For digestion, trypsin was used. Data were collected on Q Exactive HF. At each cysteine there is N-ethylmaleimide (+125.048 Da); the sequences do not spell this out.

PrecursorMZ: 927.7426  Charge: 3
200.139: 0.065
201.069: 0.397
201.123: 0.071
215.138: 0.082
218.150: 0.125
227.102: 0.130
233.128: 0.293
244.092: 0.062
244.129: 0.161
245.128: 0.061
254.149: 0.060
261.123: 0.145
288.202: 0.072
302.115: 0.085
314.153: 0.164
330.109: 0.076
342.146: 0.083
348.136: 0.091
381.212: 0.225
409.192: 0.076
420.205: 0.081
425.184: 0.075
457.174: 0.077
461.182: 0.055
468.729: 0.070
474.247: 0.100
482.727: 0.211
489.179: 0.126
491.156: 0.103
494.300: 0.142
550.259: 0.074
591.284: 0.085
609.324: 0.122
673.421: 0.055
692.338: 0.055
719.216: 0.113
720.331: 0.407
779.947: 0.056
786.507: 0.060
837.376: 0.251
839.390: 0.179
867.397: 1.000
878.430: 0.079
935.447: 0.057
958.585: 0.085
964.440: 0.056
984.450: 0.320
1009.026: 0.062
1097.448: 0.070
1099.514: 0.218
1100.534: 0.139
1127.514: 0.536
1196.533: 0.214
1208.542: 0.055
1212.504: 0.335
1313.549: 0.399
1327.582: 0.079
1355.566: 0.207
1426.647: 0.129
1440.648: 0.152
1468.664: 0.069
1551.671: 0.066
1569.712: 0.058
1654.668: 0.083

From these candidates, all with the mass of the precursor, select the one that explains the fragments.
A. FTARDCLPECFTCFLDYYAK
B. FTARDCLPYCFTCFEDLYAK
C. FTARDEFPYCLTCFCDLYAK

Best fit: C
b and y ions matched to peaks: 3 for A, 5 for B and 19 for C.

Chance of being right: 0.99
Fragment ions:
218.15  y2
381.21  y3
494.30  y4
609.32  y5
837.38  y6
984.45  y7
1212.50  y8
1313.55  y9
1426.65  y10
1654.67  y11
591.28  b5
720.33  b6
867.40  b7
964.44  b8
482.73  b8++
1127.51  b9
1355.57  b10
1468.66  b11
1569.71  b12
200.14  y2-H2O
201.12  y2-NH3
1551.67  b12-H2O
692.34  a6
1099.51  a9
1327.58  a10
215.14  internal-LT
233.13  internal-PY-CO
245.13  internal-FP
261.12  internal-PY
302.12  internal-TC-CO
314.15  internal-CL-CO
330.11  internal-TC
342.15  internal-CL
457.17  internal-CDL
489.18  internal-PYC
491.16  internal-FCD
719.22  internal-CFCD